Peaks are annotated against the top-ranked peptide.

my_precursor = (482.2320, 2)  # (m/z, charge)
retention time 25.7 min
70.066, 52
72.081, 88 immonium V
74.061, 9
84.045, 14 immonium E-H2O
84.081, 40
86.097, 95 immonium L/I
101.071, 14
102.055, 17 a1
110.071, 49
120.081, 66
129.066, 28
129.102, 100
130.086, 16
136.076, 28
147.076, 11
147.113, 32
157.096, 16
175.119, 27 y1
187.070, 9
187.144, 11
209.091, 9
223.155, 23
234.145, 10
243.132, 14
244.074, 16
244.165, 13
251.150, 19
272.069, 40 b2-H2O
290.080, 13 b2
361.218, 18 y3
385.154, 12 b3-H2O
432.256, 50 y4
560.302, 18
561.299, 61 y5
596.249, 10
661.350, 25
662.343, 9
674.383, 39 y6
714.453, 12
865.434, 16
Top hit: EC[+57.0215]LEASVR
Match confidence: almost certain
Not ruled out: none
Mass error: +0.3 ppm | Share of listed intensity explained: 41% | Bonds covered: 5 of 7 | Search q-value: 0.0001 | Organism: Nasonia vitripennis | Neutral mass: 962.449 Da | Order not shown by the fragments: E1-C2, S6-V7

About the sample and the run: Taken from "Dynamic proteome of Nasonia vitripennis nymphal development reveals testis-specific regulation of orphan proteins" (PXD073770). Species sampled: Nasonia vitripennis. The protease used was trypsin. Note that the instrument was Q Exactive HF.